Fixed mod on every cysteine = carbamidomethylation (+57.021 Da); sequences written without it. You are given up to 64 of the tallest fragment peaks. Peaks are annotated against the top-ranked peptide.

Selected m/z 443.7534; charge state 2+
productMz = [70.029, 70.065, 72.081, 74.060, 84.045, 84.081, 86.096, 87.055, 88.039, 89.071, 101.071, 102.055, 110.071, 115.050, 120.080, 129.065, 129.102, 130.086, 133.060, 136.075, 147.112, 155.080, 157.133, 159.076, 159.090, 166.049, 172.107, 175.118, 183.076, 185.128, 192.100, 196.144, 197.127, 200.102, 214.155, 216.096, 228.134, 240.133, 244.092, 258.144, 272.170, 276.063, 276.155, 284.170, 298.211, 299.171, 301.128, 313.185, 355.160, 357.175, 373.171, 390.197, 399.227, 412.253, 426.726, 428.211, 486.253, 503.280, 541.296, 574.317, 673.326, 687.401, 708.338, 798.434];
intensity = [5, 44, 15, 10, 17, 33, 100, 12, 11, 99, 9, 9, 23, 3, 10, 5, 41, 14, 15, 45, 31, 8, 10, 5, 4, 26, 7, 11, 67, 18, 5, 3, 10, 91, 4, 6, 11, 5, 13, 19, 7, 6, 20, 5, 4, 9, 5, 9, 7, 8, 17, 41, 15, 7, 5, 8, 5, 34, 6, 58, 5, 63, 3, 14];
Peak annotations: 147.112 is y1 +K; 276.155 is y2 +E; 390.197 is y3 +N; 503.280 is y4 +L; 574.317 is y5 +A; 687.401 is y6 +L; 200.102 is b2 +AQ; 313.185 is b3 +L; 129.102 is y1-H2O; 130.086 is y1-NH3; 258.144 is y2-H2O; 373.171 is y3-NH3; 486.253 is y4-NH3; 798.434 is y7-NH3; 399.227 is y7-H2O 2+; 183.076 is b2-NH3; 172.107 is a2; 157.133 is LA-CO internal; 185.128 is LA internal; 216.096 is NE-CO internal; 228.134 is LN internal; 244.092 is NE internal; 298.211 is LAL internal; 299.171 is ALN internal; 357.175 is LNE internal; 412.253 is LALN internal; 428.211 is ALNE internal; 84.045 is Imm-E-H2O; 84.081 is Imm-K-NH3; 86.096 is Imm-L/I; 87.055 is Imm-N; 101.071 is Imm-Q; 102.055 is Imm-E
Sequences that fit:
- AQLALNEK 99%
Modifications: none
Molecular formula: C38H67N11O13
Precursor mass error: +0.3 ppm
Bond coverage: 6 of 7
Neutral mass: 885.492 Da

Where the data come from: Taxon: Mytilus edulis. Proteins were subjected to digestion with trypsin. The instrument was Q Exactive.